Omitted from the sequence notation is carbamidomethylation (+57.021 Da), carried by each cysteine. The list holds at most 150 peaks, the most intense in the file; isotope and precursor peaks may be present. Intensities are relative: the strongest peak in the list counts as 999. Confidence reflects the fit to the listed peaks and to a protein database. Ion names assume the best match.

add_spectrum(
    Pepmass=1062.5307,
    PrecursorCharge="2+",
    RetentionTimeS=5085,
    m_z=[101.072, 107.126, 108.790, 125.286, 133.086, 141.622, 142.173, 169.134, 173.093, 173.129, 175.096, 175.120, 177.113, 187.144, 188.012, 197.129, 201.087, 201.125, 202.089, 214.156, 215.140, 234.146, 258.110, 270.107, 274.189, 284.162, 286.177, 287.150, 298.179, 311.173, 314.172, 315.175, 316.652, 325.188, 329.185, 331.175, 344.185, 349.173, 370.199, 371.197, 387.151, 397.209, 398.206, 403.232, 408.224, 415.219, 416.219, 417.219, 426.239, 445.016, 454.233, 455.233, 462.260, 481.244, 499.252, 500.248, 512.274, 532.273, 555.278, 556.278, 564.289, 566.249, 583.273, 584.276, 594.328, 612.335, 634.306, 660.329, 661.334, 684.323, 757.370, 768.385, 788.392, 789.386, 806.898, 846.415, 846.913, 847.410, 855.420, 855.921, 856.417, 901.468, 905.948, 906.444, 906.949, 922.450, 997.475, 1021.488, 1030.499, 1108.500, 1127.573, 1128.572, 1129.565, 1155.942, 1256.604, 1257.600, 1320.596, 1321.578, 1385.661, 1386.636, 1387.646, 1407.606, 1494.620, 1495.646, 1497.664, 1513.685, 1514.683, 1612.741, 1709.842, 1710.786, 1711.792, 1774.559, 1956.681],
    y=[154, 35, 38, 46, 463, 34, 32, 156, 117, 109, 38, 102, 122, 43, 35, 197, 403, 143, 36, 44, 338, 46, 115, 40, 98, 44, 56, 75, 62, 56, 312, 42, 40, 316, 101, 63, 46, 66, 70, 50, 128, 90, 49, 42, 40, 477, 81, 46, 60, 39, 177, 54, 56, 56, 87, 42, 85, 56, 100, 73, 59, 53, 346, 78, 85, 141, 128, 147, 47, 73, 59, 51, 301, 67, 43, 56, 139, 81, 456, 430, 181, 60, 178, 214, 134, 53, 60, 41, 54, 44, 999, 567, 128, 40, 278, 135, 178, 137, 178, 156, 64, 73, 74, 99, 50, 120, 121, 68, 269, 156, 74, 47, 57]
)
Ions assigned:
* 175.120 = y1
* 274.189 = y2
* 403.232 = y3
* 532.273 = y4
* 660.329 = y5
* 788.392 = y6
* 901.468 = y7
* 1127.573 = y9
* 564.289 = y9^2
* 1256.604 = y10
* 1385.661 = y11
* 757.370 = y12^2
* 806.898 = y13^2
* 1709.842 = y14
* 855.420 = y14^2
* 905.948 = y15^2
* 201.087 = b2
* 314.172 = b3
* 415.219 = b4
* 512.274 = b5
* 997.475 = b9
* 555.278 = y9-18^2
* 684.323 = y11-18^2
* 846.415 = y14-18^2
* 846.913 = y14-17^2
* 397.209 = b4-18
* 173.093 = a2
* 286.177 = a3
* 169.134 = int(PV-28)
* 187.144 = int(IT-28)
* 197.129 = int(PV)
* 215.140 = int(IT)
* 258.110 = int(QE)
* 298.179 = int(TPV)
* 325.188 = int(PVQ)
* 344.185 = int(EIT)
* 371.197 = int(EIQ)
* 387.151 = int(QEE)
* 426.239 = int(TPVQ)
* 454.233 = int(PVQE)
* 499.252 = int(EIQQ)
* 583.273 = int(PVQEE)
* 101.072 = imm. Q
* 202.089 = b2 iso1
* 315.175 = b3 iso1
* 416.219 = b4 iso1
* 417.219 = b4 iso2
* 455.233 = int(PVQE) iso1
* 584.276 = int(PVQEE) iso1
* 661.334 = y5 iso1
* 847.410 = y14-17^2 iso1
* 855.921 = y14^2 iso1
* 856.417 = y14^2 iso2
* 906.444 = y15^2 iso1
* 906.949 = y15^2 iso2
* 1128.572 = y9 iso1
* 1257.600 = y10 iso1
Rank 1: AEITPVQEEPEIQQEEVR 99%
PTMs: none | Elemental formula: C90H146N24O35 | Monoisotopic mass: 2123.0382 Da | Mass error: +4.0 ppm | Bonds covered: 15 of 17

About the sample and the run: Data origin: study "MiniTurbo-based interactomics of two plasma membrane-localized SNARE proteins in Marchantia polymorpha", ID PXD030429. Sample: Marchantia polymorpha. Proteolytic enzyme: trypsin. Fragment spectra were generated by HCD and measured on Q Exactive.